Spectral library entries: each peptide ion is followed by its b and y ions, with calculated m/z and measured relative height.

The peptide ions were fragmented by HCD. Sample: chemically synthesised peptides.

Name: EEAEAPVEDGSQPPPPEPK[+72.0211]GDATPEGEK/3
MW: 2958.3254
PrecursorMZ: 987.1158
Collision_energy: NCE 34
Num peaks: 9
147.113 31 y1
330.130 31 b3
559.272 78 y5
600.791 60 y11^2
762.365 96 y14^2
810.891 100 y15^2
859.418 69 y16^2
1200.574 60 y11
1523.722 43 y14

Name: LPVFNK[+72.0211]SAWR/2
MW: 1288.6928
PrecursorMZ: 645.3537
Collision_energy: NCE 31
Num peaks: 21
175.119 36 y1
211.144 64 b2
310.213 19 b3
361.198 14 y2
386.224 3 b6^2
417.217 3 y6^2
432.235 10 y3
457.281 4 b4
490.751 8 y7^2
519.267 34 y4
540.285 5 y8^2
558.298 1 b9^2
571.324 3 b5
588.812 91 y9^2
719.383 17 y5
771.440 2 b6
833.426 42 y6
929.509 2 b8
980.495 100 y7
1079.563 47 y8
1176.616 14 y9

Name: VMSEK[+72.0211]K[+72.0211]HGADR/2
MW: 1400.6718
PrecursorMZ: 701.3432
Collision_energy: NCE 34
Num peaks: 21
175.119 61 y1
231.116 21 b2
290.146 9 y2
318.148 9 b3
361.183 7 y3
378.193 4 y6^2
418.204 59 y4
447.191 5 b4
478.251 15 y7^2
542.773 11 y8^2
555.263 77 y5
586.289 80 y9^2
647.307 4 b5
651.809 47 y10^2
755.379 51 y6
847.423 6 b6
955.496 35 y7
1084.538 22 y8
1171.570 100 y9
1227.567 7 b10
1302.611 11 y10

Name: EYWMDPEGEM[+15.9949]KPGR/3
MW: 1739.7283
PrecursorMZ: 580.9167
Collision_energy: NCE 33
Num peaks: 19
165.100 1 y3^2
175.119 9 y1
293.113 5 b2
302.665 2 y5^2
329.193 25 y3
395.697 9 y7^2
457.288 5 y4
460.219 5 y8^2
479.193 3 b3
508.745 100 y9^2
566.259 24 y10^2
604.324 6 y5
631.779 16 y11^2
724.818 6 y12^2
733.366 3 y6
790.388 20 y7
919.430 11 y8
1016.483 18 y9
1131.510 7 y10

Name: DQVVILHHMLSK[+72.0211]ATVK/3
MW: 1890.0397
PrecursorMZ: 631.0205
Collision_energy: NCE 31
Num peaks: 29
147.113 21 y1
244.093 100 b2
246.181 4 y2
343.161 29 b3
347.229 7 y3
418.266 5 y4
442.230 7 b4
471.761 3 b8^2
543.802 13 y9^2
593.824 2 b10^2
612.332 23 y10^2
618.382 4 y5
637.340 3 b11^2
668.874 13 y11^2
705.414 7 y6
725.416 26 y12^2
737.398 1 b12^2
774.950 30 y13^2
805.457 1 b7
818.498 9 y7
824.484 33 y14^2
942.516 1 b8
949.539 11 y8
1073.556 1 b9
1086.598 18 y9
1186.640 2 b10
1223.656 3 y10
1336.741 1 y11
1449.825 1 y12

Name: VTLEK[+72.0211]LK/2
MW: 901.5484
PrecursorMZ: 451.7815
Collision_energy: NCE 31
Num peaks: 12
147.113 49 y1
201.123 80 b2
260.197 15 y2
314.207 7 b3
322.187 4 b5^2
351.723 7 y5^2
402.247 3 y6^2
443.250 21 b4
460.313 25 y3
589.356 52 y4
702.440 100 y5
803.487 75 y6

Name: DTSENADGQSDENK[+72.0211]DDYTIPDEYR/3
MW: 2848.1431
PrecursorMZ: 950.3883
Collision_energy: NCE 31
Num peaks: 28
175.119 11 y1
217.082 6 b2
304.114 3 b3
338.182 13 y2
340.156 13 y5^2
433.157 3 b4
467.225 12 y3
547.199 3 b5
582.252 3 y4
618.237 5 b6
679.305 100 y5
733.263 4 b7
782.306 1 b14^2
792.389 17 y6
800.860 1 y12^2
893.436 15 y7
897.333 1 b16^2
918.344 3 b9
1030.440 1 y16^2
1056.500 4 y8
1085.930 1 b19^2
1171.527 6 y9
1249.445 1 b12
1286.554 5 y10
1363.488 1 b13
1486.670 1 y11
1600.713 1 y12
1793.658 1 b16

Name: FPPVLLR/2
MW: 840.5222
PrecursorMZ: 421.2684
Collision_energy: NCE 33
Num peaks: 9
175.119 22 y1
245.128 5 b2
288.203 16 y2
299.208 15 y5^2
347.734 21 y6^2
401.287 8 y3
500.355 10 y4
597.408 100 y5
694.461 4 y6

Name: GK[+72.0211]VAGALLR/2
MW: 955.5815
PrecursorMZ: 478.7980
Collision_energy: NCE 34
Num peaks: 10
175.119 24 y1
258.145 70 b2
288.203 4 y2
357.213 14 b3
401.287 3 y3
428.250 2 b4
472.324 4 y4
529.346 32 y5
600.383 89 y6
699.451 100 y7

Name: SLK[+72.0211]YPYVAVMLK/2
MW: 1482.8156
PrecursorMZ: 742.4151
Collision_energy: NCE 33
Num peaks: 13
147.113 20 y1
201.123 25 b2
260.197 13 y2
391.237 10 y3
401.239 96 b3
460.767 7 y8^2
490.306 11 y4
561.343 17 y5
660.411 8 y6
823.475 8 y7
920.527 100 y8
1083.591 45 y9
1283.707 9 y10

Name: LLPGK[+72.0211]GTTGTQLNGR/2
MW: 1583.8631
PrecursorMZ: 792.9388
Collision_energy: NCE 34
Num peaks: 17
175.119 15 y1
227.175 7 b2
232.140 6 y2
346.183 8 y3
459.267 8 y4
587.326 5 y5
602.818 2 y11^2
631.328 2 y12^2
679.855 100 y13^2
688.374 4 y6
745.395 20 y7
846.443 25 y8
947.490 15 y9
1004.512 63 y10
1204.628 12 y11
1261.650 24 y12
1358.702 30 y13

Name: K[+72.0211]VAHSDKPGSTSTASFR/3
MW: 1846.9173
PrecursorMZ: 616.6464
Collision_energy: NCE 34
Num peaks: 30
175.119 14 y1
300.192 19 b2
322.187 5 y2
371.229 20 b3
409.219 11 y3
419.725 6 b7^2
468.251 5 b8^2
480.257 17 y4
496.762 7 b9^2
505.749 26 y10^2
508.288 12 b4
540.278 3 b10^2
569.796 14 y11^2
581.304 27 y5
595.320 5 b5
627.310 4 y12^2
668.336 43 y6
670.826 28 y13^2
710.347 16 b6
739.355 28 y14^2
769.384 28 y7
774.874 54 y15^2
824.408 13 y16^2
838.442 23 b7
856.416 27 y8
913.437 46 y9
1010.490 100 y10
1138.585 15 y11
1253.612 8 y12
1340.644 13 y13

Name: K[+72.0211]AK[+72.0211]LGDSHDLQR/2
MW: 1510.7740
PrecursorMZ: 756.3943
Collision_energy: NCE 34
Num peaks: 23
175.119 30 y1
272.160 33 b2
303.178 7 y2
416.262 26 y3
464.218 3 y8^2
472.277 89 b3
491.254 4 b8^2
520.760 4 y9^2
531.289 11 y4
585.361 5 b4
620.818 17 y10^2
642.382 2 b5
656.336 10 y11^2
668.347 10 y5
669.338 5 b11^2
755.379 46 y6
870.406 15 y7
927.428 100 y8
981.500 2 b8
1040.512 73 y9
1096.527 7 b9
1240.628 42 y10
1311.665 17 y11